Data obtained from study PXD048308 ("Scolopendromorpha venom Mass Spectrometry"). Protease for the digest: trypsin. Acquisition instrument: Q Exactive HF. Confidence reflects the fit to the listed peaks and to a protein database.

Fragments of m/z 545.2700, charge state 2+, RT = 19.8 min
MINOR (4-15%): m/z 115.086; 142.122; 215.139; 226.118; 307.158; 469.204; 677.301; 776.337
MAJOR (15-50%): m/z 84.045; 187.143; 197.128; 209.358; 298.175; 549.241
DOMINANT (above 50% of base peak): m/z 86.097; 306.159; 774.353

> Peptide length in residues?
It has 10 residues.

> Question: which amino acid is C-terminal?
Arginine, symbol R.

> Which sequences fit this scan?
ITTPQAGDMR
Probability: 0.99

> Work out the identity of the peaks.
84.045: imm. Q-17, 86.097: imm. L/I, 187.143: a2, 197.128: b2-18, 215.139: b2, 226.118: int(PQ), 298.175: b3-18, 306.159: y2, 469.204: int(PQAGD), 549.241: y5, 677.301: y6, 774.353: y7